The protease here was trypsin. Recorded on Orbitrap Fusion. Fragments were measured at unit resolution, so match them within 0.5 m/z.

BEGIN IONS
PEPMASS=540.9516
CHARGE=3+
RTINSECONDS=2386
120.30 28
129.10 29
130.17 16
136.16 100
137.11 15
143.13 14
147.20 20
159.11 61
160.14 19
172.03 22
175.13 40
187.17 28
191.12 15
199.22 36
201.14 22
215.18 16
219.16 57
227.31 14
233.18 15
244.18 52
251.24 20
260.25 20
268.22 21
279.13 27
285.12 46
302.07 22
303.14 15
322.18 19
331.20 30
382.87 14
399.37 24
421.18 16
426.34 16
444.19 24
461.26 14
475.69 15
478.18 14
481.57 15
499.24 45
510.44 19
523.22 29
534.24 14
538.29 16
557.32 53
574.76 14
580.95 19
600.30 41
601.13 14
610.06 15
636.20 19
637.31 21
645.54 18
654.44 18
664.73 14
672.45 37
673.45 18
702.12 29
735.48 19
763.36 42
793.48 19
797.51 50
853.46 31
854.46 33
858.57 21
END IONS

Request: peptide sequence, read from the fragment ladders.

The precursor ion (m/z 540.9516, charge 3+) has a neutral mass of 1619.833 Da.

y series, reading in from the C-terminus, initial value water plus a proton (19.018):
y1 147.20: +128.18 = K/Q
y2 244.18: +96.98 = P
y3 331.20: +87.02 = S
y4 444.19: +112.99 = L/I
y5 557.32: +113.13 = L/I
y6 672.45: +115.13 = D
y7 858.57: +186.12 = W
Interval from the last y ion to the full peptide (MH+): 762.27 = unidentified residues

b ions: N-terminus first, starting mass one proton (1.007):
b2 285.12: +284.11 = a gap, perhaps F + H, or H + M(+15.99), or K/Q + R
b4 499.24: +214.12 = a gap, perhaps D + V, or L/I + T
b5 600.30: +101.06 = T
b6 763.36: +163.06 = Y

Combined: {284.11}{214.12}TYWDLLSP(K/Q). These steps give only the mass of each gap. L = Leu or Ile.

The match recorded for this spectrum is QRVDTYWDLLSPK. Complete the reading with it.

QR weighs 284.160, for the gap of 284.11.
VD weighs 214.095, for the gap of 214.12.
Calculated mass 1619.831 Da; observed 1619.833 Da.

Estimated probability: 98%
Assignments: 129.10 is y_1-H2O | 136.16 is immonium Y | 143.13 is b_2²⁺ | 147.20 is y_1 | 159.11 is immonium W | 244.18 is y_2 | 279.13 is y_5²⁺ | 285.12 is b_2 | 331.20 is y_3 | 444.19 is y_4 | 475.69 is b_7²⁺ | 499.24 is b_4 | 557.32 is y_5 | 600.30 is b_5 | 601.13 is b_5 iso1 | 672.45 is y_6 | 673.45 is y_6 iso1 | 763.36 is b_6 | 858.57 is y_7